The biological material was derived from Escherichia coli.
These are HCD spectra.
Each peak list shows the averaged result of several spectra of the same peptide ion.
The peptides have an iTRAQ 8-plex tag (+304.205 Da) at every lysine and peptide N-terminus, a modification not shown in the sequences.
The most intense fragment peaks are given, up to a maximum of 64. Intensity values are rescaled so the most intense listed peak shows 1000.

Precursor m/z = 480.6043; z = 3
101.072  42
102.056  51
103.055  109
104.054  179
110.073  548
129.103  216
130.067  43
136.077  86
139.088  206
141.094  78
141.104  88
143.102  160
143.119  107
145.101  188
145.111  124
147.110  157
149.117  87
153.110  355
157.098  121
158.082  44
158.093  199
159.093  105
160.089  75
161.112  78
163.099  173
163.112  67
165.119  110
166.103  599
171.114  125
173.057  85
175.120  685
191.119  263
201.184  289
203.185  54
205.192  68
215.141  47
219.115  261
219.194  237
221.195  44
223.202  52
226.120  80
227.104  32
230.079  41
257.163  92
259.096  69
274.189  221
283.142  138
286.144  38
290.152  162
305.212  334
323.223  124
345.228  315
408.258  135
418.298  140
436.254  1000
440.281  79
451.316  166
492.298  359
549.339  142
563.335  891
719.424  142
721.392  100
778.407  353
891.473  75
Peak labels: 436.254 (b1); 563.335 (y5); 175.120 (y1); 492.298 (y4); 778.407 (b5); 305.212 (tag ion); 345.228 (y3); 191.119 (internal AF-CO); 219.115 (internal AF); 274.189 (y2); 129.103 (internal GV-CO); 158.093 (y1-NH3); 104.054 (imm(M)); 290.152 (internal AFA); 549.339 (b2); 719.424 (y7); 408.258 (a1); 171.114 (internal IG); 157.098 (internal GV); 143.119 (internal IG-CO); 721.392 (b4); 257.163 (y2-NH3); 173.057 (internal GD); 891.473 (y9); 230.079 (internal GDG); 286.144 (internal IGD)
Match: MIGDGVAFAVR (confidence 0.99)
Modifications: only the fixed ones
Chemical formula: C57[13C]7H106N17[15N]O17S
Monoisotopic mass: 1438.7909 Da
Protein's organism: Escherichia coli
Residues whose order the peaks leave open: G3-D4